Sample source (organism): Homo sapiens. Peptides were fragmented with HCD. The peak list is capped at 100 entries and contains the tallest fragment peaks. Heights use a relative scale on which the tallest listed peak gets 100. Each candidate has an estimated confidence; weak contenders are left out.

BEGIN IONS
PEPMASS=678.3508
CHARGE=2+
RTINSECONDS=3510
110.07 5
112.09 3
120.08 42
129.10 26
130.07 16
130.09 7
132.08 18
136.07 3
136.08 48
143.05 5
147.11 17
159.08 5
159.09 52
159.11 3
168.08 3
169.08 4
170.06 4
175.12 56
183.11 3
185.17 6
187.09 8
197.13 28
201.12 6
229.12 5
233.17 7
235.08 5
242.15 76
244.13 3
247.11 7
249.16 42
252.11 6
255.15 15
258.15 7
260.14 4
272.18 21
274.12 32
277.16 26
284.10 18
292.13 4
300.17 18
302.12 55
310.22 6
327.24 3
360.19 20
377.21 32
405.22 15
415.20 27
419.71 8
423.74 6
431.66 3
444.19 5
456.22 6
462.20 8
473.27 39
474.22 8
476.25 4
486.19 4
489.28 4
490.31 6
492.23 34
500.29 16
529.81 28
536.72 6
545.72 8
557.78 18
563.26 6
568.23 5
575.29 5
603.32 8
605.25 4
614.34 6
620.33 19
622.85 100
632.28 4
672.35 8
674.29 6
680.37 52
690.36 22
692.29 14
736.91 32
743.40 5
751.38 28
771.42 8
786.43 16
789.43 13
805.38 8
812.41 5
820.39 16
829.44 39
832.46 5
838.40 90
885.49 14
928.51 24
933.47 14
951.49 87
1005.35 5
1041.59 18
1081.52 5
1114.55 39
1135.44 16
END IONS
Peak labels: 838.40: y7+, 951.49: y8+, 242.15: b3+, 136.08: immonium Y, 1114.55: y9+, 492.23: y4+, 751.38: y6+, 129.10: y1-H2O+, 620.33: y5+, 557.78: y9++, 147.11: y1+, 820.39: y7-H2O+, 500.29: b5-H2O+, 405.22: b4+, 933.47: y8-H2O+, 474.22: y4-H2O+, 419.71: y7++, 462.20: int SMKD, 130.09: y1-NH3+, 258.15: y2-H2O+, 423.74: b8-H2O++, 476.25: y8++
Interpretation: GALYLSMKDTEK
ID confidence: almost certain, 99%
PTMs: none
Calculated monoisotopic mass: 1354.6803 Da
Mass error: +5.0 ppm
Matched intensity: 33%
Protein: Pleckstrin (PLEK, P08567)
Residues the ladder does not order: G1-L3, D9-E11